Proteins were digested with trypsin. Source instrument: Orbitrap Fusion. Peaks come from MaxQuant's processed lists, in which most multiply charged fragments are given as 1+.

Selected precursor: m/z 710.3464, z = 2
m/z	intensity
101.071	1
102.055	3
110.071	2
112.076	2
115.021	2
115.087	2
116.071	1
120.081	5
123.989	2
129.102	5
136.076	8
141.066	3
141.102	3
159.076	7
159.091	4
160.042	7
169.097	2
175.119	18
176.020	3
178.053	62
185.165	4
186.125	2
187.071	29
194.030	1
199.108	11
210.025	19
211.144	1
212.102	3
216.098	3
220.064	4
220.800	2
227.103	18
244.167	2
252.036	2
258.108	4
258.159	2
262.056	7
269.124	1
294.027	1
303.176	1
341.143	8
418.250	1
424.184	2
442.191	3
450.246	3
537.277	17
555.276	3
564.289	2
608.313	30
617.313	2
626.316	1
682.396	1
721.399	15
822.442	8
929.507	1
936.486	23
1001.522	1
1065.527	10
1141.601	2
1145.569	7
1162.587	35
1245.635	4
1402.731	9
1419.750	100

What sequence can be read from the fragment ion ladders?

Precursor neutral mass is 1418.678 Da (m/z 710.3464, charge state 2+).

The y ions, taken from the C-terminus, build up from water plus a proton (19.018):
y1 175.119: +156.101 = R
y2 303.176: +128.057 = Q
y3 450.246: +147.070 = F
y4 537.277: +87.031 = S
y5 608.313: +71.036 = A
y6 721.399: +113.086 = L/I
y7 822.442: +101.043 = T
y8 936.486: +114.044 = N
y9 1065.527: +129.041 = E
y10 1162.587: +97.060 = P
Delta mass, final y ion to intact peptide (MH+): 257.10 = a gap consistent with A + W, or C(+57.02) + P, or E + Q

Take a proton (1.007) as the start and read the b series from the N-terminus:
b ion 187.071: +186.064 = a gap consistent with W, or A + D, or E + G
b ion 258.108: +71.037 = A

These singly charged ions give only part of the sequence: [gap 186.064]APENTLASFQR. L stands for leucine or isoleucine, which have the same mass.

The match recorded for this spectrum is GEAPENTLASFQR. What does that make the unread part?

186.064: GE, 186.064 by calculation
The whole peptide comes to 1418.679 Da, against 1418.678 measured.

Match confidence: confident, 99%
Fragment matches: 101.071 (immonium Q), 102.055 (immonium E), 120.081 (immonium F), 159.076 (a2), 175.119 (y1), 187.071 (b2), 258.108 (b3), 303.176 (y2), 341.143 (PEN internal), 442.191 (PENT internal), 450.246 (y3), 537.277 (y4), 555.276 (PENTL internal), 608.313 (y5), 617.313 (y11++), 626.316 (PENTLA internal), 721.399 (y6), 822.442 (y7), 936.486 (y8), 1065.527 (y9), 1145.569 (y10-NH3), 1162.587 (y10)